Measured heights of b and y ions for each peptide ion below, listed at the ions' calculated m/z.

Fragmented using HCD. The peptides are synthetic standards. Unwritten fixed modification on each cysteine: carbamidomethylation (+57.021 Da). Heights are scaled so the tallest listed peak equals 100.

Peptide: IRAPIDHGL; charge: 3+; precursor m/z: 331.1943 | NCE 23
132.10	9	y1
135.60	2	b2(2+)
171.12	6	b3(2+)
189.12	2	y2
219.64	10	b4(2+)
270.19	16	b2
326.18	25	y6(2+)
326.18	25	y3
341.23	100	b3
402.23	6	b7(2+)
430.74	10	b8(2+)
438.28	9	b4
439.75	39	y8(2+)
441.21	71	y4
554.29	25	y5
651.35	4	y6
666.39	5	b6
722.38	1	y7

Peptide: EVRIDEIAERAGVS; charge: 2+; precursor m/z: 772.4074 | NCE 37
205.12	11	y2
229.12	16	b2
385.22	31	b3
489.28	27	y5
606.32	35	b10(2+)
613.33	72	b5
618.32	11	y6
641.84	9	b11(2+)
658.35	13	y12(2+)
670.35	10	b12(2+)
689.36	31	y7
707.89	100	y13(2+)
719.89	21	b13(2+)
742.37	47	b6
802.44	33	y8
855.46	25	b7
926.49	25	b8
931.48	60	y9
1046.51	44	y10
1055.54	24	b9
1159.60	32	y11

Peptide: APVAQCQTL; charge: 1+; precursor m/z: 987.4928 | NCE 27
169.10	14	b2
268.17	34	b3
339.20	29	b4
361.21	10	y3
467.26	100	b5
521.24	51	y4
627.29	72	b6
649.30	36	y5
720.33	37	y6
755.35	90	b7
856.40	56	b8
916.46	27	y8

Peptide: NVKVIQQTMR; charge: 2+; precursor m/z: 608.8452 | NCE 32
175.12	14	y1
214.12	20	b2
306.16	3	y2
342.21	8	b3
388.71	2	y6(2+)
407.21	4	y3
441.28	26	b4
502.29	77	y8(2+)
535.27	12	y4
554.37	5	b5
663.32	33	y5
776.41	100	y6
875.48	100	y7
1003.57	62	y8

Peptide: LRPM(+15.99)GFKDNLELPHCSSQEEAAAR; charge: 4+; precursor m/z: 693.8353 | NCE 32
175.12	25	y1
246.16	9	y2
270.19	41	b2
317.19	19	y3
388.23	48	y4
423.74	5	b7(2+)
439.89	3	b11(3+)
481.25	34	b8(2+)
514.28	5	b4
517.27	48	y5
538.27	18	b9(2+)
554.74	8	y10(2+)
555.62	22	b14(3+)
571.30	12	b5
594.81	10	b10(2+)
608.97	11	b15(3+)
623.27	41	y11(2+)
637.98	10	b16(3+)
646.32	61	y6
659.33	25	b11(2+)
666.99	7	b17(3+)
671.79	100	y12(2+)
715.88	44	b12(2+)
718.37	40	b6
728.34	22	y13(2+)
752.69	8	b19(3+)
764.40	13	b13(2+)
774.37	27	y7
792.86	24	y14(2+)
832.93	19	b14(2+)
835.05	5	y22(3+)
846.47	8	b7
849.40	12	y15(2+)
861.41	52	y8
906.42	11	y16(2+)
948.44	67	y9
961.49	8	b8
963.93	11	y17(2+)
1027.98	5	y18(2+)
1108.47	50	y10
1245.53	12	y11
1342.58	20	y12

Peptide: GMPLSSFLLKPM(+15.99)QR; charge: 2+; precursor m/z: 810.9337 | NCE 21
175.12	4	y1
286.12	3	b3
547.27	46	y4
573.27	4	b6
611.83	6	y10(2+)
675.36	21	y5
716.90	100	y12(2+)
782.42	3	y13(2+)
788.44	15	y6
833.42	8	b8
901.53	11	y7
946.51	18	b9
1048.60	5	y8
1074.60	13	b10
1135.63	4	y9
1222.66	5	y10

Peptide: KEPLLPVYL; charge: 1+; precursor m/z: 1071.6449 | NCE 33
258.14	42	b2
295.17	58	y2
355.20	11	b3
468.28	20	b4
491.29	80	y4
581.37	100	b5
604.37	17	y5
777.49	12	b7
814.51	12	y7

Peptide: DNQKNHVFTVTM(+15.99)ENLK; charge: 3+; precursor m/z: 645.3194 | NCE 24
147.11	31	y1
230.08	13	b2
260.20	6	y2
358.14	7	b3
369.17	63	b6(2+)
418.70	100	b7(2+)
492.24	33	b8(2+)
503.28	6	y4
542.76	20	b9(2+)
549.78	8	y9(2+)
592.30	38	b10(2+)
642.82	8	b11(2+)
650.32	15	y5
716.34	5	b12(2+)
724.86	10	y12(2+)
737.33	52	b6
751.37	62	y6
780.86	5	b13(2+)
788.91	10	y13(2+)
836.40	13	b7
837.88	7	b14(2+)
850.43	31	y7
894.42	11	b15(2+)
951.48	50	y8
1098.55	83	y9

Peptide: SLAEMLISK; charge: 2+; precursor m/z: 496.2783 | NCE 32
147.11	4	y1
201.12	49	b2
234.14	19	y2
272.16	7	b3
347.23	18	y3
396.22	1	y7(2+)
401.20	2	b4
452.76	1	y8(2+)
460.31	9	y4
532.24	3	b5
591.35	21	y5
645.33	3	b6
720.40	24	y6
791.43	100	y7
904.52	1	y8

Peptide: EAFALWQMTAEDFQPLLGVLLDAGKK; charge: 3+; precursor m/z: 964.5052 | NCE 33
147.11	5	y1
201.09	27	b2
275.21	2	y2
332.23	7	y3
348.16	34	b3
403.27	22	y4
419.19	28	b4
507.32	3	y10(2+)
518.29	20	y5
532.28	19	b5
612.39	19	y12(2+)
631.38	18	y6
718.36	12	b6
744.46	30	y7
807.47	2	y15(2+)
843.53	8	y8
846.41	6	b7
871.99	1	y16(2+)
900.55	58	y9
907.51	4	y17(2+)
958.03	6	y18(2+)
977.45	5	b8
1013.64	28	y10
1023.55	7	y19(2+)
1087.58	7	y20(2+)
1126.72	6	y11
1180.62	12	y21(2+)
1223.77	100	y12
1237.16	3	y22(2+)
1272.68	2	y23(2+)
1278.58	2	b11
1351.83	8	y13
1393.61	3	b12
1498.90	7	y14
1613.93	8	y15
1742.97	5	y16
1814.01	4	y17
1915.05	2	y18

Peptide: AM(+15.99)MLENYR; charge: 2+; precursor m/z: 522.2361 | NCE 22
175.12	5	y1
219.08	46	b2
338.18	4	y2
350.12	18	b3
413.20	1	y6(2+)
452.23	8	y3
463.20	7	b4
486.72	22	y7(2+)
581.27	32	y4
694.35	35	y5
825.39	100	y6

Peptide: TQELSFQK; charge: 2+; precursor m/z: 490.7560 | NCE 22
147.11	9	y1
230.11	89	b2
275.17	4	y2
311.68	1	y5(2+)
359.16	21	b3
376.20	1	y6(2+)
422.24	6	y3
440.23	12	y7(2+)
472.24	6	b4
509.27	25	y4
559.27	2	b5
622.36	27	y5
706.34	1	b6
751.40	100	y6
834.40	1	b7
879.46	3	y7

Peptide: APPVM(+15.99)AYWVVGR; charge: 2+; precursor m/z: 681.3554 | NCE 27
169.10	30	b2
175.12	1	y1
232.14	6	y2
266.15	6	b3
331.21	4	y3
365.22	5	b4
430.28	4	y4
499.25	1	y8(2+)
512.25	4	b5
548.78	1	y9(2+)
583.29	3	b6
597.31	28	y10(2+)
616.36	6	y5
645.84	100	y11(2+)
746.35	2	b7
779.42	6	y6
850.46	8	y7
932.43	1	b8
997.49	9	y8
1031.50	1	b9
1096.56	4	y9
1187.59	1	b11
1193.61	45	y10
1290.67	1	y11

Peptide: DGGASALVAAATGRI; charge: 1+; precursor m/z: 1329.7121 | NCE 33
288.20	2	y2
301.11	3	b4
345.22	3	y3
388.15	2	b5
446.27	4	y4
459.18	12	b6
517.31	4	y5
572.27	18	b7
588.35	3	y6
659.38	3	y7
671.34	10	b8
742.37	8	b9
758.45	2	y8
813.41	5	b10
871.54	2	y9
884.45	2	b11
942.57	3	y10
985.49	2	b12
1029.61	3	y11
1198.62	10	b14
1214.69	100	y14